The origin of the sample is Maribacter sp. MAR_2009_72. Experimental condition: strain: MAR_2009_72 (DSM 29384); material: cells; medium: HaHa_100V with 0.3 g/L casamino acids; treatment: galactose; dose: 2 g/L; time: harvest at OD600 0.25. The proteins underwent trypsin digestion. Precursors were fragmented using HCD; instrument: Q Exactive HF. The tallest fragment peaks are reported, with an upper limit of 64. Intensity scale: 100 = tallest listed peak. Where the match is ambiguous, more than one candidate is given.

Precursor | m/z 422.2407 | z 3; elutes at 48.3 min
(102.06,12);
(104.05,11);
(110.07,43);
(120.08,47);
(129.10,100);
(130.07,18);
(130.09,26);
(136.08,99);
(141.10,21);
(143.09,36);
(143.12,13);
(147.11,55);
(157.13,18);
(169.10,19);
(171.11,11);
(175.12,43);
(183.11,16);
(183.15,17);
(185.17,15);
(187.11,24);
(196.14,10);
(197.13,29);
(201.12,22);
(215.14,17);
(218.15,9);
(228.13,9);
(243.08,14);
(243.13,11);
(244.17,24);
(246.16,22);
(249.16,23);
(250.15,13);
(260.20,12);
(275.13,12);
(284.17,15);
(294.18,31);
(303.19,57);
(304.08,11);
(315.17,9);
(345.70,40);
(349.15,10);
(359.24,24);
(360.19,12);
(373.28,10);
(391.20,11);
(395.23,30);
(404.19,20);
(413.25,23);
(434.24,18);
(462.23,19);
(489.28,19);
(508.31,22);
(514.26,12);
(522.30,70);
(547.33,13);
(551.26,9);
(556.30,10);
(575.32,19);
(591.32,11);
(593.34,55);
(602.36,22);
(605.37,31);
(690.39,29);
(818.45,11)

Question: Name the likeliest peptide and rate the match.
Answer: {"IGYIGAPAYIAR": "99%"}

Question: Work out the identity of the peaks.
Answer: 175.12 y_1 | 246.16 y_2 | 359.24 y_3 | 522.30 y_4 | 593.34 y_5 | 690.39 y_6 | 345.70 y_6²⁺ | 818.45 y_8 | 171.11 b_2 | 575.32 b_6 | 143.12 a_2 | 547.33 a_6 | 391.20 internal-GYIG | 136.08 imm(Y)

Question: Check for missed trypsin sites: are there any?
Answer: No.

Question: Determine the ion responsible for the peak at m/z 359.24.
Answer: That's y_3 at m/z 359.24, in other words the last 3 residues (IAR), charge 1+.

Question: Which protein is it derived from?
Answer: Aminotransferase (SAMN05192540_0314, A0A1H4JDU5, Maribacter dokdonensis), residues 248 to 259.